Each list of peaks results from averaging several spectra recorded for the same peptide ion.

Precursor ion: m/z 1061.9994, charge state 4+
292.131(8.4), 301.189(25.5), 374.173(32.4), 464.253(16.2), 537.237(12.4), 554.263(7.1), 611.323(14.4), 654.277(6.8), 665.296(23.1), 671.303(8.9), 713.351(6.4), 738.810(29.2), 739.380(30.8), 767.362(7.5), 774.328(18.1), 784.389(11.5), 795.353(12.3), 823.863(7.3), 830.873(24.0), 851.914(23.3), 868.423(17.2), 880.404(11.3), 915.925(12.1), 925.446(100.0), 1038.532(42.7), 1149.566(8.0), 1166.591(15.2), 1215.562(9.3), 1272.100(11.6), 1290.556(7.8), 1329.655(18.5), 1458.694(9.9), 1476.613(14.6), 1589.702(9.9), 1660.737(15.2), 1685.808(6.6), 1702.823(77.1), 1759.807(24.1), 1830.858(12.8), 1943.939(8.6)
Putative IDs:
1. IGSDEMWDRAEADLAVALEENNIPFEYQLGEGAFYGPK (very high, 99%)
Explained intensity: 90%; From protein: Threonine--tRNA ligase (thrS, P0A8M3); Position in protein: 428-465; Order not fixed by the main ion series: I1-E11, A12-D13, E19-N22, P24-F25, G32-A33, G36-K38
Annotated peaks: 301.19 = y3, 464.25 = y4, 611.32 = y5, 739.38 = y7, 868.42 = y8, 925.45 = y9, 1038.53 = y10, 1166.59 = y11, 1329.66 = y12, 1458.69 = y13, 1702.82 = y15, 851.91 = y15^2+, 1290.56 = b11, 1476.61 = b13, 738.81 = b13^2+, 1589.70 = b14, 795.35 = b14^2+, 1660.74 = b15, 830.87 = b15^2+, 1759.81 = b16, 880.40 = b16^2+, 1830.86 = b17, 915.93 = b17^2+, 1943.94 = b18, 1215.56 = b22^2+, 1272.10 = b23^2+, 1149.57 = y11-NH3, 1685.81 = y15-NH3, 292.13 = int. YQ, 374.17 = int. PFE, 537.24 = int. PFEY, 665.30 = int. PFEYQ

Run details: Derived from Escherichia coli. Ions fragmented via HCD.